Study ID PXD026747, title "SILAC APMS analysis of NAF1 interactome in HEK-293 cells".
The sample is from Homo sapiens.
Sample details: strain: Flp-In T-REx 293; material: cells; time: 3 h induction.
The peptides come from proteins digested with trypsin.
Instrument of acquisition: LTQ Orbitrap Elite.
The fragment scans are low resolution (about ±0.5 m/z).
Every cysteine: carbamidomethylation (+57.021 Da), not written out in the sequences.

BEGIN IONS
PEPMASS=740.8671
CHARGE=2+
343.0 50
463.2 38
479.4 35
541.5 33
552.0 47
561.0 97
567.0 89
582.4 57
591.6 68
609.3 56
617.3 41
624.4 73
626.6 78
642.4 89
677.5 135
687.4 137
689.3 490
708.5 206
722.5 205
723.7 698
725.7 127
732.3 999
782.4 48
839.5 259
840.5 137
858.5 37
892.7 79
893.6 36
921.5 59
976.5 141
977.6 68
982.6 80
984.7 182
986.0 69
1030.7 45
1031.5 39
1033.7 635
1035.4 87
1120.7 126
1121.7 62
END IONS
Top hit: CSISGHGSLNSISR[Label:13C(6)], probability 99%
PTMs: a heavy SILAC label on R14 | Elemental formula: C52[13C]6H99N21O22S | Calculated monoisotopic mass: 1479.7196 Da | Precursor mass error: +0.1 ppm | Intensity explained: 49% | Bonds covered: 7 of 13 | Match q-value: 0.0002 | Protein's organism: Homo sapiens
Peaks accounted for:
- precursor-H2O++, 732.3
- y10+, 1033.7
- y8+, 839.5
- y9+, 976.5
- y8+ isotope, 840.5
- y6-H2O+, 677.5
- y11+, 1120.7
- y11++, 561.0
- b6+, 642.4
- b6-H2O+, 624.4
- y9+ isotope, 977.6
- y11+ isotope, 1121.7
- y5+, 582.4
- y7+, 782.4
- y12++, 617.3